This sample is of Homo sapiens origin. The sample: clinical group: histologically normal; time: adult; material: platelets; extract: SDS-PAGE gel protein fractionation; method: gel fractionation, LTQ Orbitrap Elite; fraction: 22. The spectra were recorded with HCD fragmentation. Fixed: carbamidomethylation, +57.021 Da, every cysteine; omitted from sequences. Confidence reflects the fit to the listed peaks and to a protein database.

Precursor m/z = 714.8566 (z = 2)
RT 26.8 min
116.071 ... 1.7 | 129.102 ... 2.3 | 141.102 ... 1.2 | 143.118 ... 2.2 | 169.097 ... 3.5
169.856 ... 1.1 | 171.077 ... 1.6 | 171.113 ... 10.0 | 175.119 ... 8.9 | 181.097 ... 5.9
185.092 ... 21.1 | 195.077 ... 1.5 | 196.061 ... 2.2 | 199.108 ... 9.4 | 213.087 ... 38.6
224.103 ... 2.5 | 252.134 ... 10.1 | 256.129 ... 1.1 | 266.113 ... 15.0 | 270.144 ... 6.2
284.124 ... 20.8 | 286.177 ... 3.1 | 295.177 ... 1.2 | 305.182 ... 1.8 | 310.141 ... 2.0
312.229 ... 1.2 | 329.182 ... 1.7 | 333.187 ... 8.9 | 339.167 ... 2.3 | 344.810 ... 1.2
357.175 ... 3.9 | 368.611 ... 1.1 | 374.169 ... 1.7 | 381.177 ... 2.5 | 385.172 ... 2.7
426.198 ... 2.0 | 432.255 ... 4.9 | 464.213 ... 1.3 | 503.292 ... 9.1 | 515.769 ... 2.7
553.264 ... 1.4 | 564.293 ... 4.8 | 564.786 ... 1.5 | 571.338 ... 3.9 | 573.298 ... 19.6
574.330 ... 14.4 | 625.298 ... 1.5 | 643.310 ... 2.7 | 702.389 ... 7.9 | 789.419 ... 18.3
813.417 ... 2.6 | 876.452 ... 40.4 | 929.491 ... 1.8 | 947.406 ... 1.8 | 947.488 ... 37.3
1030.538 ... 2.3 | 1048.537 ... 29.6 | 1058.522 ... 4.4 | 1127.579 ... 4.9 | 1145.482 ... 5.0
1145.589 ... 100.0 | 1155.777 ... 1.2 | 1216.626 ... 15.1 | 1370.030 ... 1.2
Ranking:
1) DPAPTASSQAAVSAR: 0.99
Mods: none | Calculated mass: 1427.7005 Da | Matched intensity: 89% | Backbone bonds with an ion: 12 of 14 | Source protein: Syntaxin-binding protein 2 (STXBP2, Q15833) | Protein positions: 501-515 | Taxon: Homo sapiens | Observed mass: 1427.699 Da | Residues whose order the peaks leave open: D1-P2, S13-A14
Fragment matches: 141.10 is int PA-CO; 143.12 is int AV-CO; 169.10 is int PA; 171.11 is int AV; 175.12 is y1+; 181.10 is int PT-H2O; 185.09 is a2+; 195.08 is b2-H2O+; 199.11 is int PT; 213.09 is b2+; 252.13 is int APT-H2O; 256.13 is a3+; 266.11 is b3-H2O+; 270.14 is int APT; 284.12 is b3+; 329.18 is int AAVS; 333.19 is y3+; 357.18 is int PTAS; 374.17 is int ASSQ; 381.18 is b4+; 432.26 is y4+; 464.21 is b5-H2O+; 503.29 is y5+; 515.77 is y11-H2O++; 553.26 is b6+; 564.29 is y12-H2O++; 564.79 is y12-NH3++; 573.30 is y12++; 574.33 is y6+; 702.39 is y7+; 789.42 is y8+; 876.45 is y9+; 947.49 is y10+; 1048.54 is y11+; 1127.58 is y12-H2O+; 1145.59 is y12+; 1216.63 is y13+